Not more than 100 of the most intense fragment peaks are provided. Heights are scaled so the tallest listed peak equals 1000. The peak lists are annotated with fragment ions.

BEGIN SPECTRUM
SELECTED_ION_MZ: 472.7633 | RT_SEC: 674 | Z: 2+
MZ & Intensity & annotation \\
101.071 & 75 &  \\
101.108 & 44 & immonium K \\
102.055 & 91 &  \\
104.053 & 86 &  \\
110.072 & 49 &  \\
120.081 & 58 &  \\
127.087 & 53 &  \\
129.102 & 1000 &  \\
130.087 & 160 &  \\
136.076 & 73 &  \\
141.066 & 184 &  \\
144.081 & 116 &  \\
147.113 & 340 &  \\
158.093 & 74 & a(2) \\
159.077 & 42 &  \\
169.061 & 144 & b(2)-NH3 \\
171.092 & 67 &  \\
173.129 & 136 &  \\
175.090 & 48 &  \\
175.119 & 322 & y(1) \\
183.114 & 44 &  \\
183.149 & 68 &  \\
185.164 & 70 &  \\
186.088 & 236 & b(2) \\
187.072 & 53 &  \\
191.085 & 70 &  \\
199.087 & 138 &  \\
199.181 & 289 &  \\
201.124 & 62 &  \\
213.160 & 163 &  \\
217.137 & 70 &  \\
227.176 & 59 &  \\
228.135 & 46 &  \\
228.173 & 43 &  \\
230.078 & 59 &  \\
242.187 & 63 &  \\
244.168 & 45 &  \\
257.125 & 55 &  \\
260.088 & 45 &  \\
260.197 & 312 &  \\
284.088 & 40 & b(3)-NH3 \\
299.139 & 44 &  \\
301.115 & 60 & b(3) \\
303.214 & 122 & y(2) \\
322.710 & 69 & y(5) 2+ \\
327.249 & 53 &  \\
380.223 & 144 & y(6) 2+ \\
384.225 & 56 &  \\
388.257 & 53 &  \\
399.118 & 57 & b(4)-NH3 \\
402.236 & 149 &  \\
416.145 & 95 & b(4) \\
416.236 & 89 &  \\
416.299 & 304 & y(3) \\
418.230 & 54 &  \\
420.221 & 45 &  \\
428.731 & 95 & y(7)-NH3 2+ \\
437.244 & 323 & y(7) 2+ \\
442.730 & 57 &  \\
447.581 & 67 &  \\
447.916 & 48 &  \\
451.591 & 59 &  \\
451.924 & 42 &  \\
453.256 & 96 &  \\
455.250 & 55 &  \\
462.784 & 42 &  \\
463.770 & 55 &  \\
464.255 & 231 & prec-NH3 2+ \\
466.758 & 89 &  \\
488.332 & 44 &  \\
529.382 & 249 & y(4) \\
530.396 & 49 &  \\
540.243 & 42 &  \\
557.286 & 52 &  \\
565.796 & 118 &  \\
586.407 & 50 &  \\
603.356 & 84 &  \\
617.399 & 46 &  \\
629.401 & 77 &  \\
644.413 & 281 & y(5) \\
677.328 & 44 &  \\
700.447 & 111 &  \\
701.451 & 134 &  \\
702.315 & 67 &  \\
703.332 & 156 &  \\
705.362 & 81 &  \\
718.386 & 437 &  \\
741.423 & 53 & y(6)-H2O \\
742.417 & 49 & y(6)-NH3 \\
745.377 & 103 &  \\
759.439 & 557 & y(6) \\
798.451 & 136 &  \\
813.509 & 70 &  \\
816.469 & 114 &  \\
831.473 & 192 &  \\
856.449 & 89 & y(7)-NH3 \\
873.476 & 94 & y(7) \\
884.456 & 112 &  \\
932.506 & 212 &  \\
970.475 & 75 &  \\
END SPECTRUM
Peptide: ANDDILKR, 99%
Theoretical neutral mass: 943.5087 Da
Precursor error: +3.5 ppm
Cleavages seen: 7 of 7
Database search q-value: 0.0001
Protein's organism: Methanococcus maripaludis
Neutral mass: 943.512 Da
Residues the ladder does not order: none

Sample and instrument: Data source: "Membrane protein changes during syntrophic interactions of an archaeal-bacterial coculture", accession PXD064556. Organisms in this study: Nitratidesulfovibrio vulgaris str. Hildenborough and Methanococcus maripaludis S2. Recorded for this sample: treatment: monoculture; material: whole cells; medium: CCMA medium, anaerobic, 37 °C; time: stationary phase. The digestion used trypsin. Instrument used: Orbitrap Exploris 480. Fragmentation used: HCD.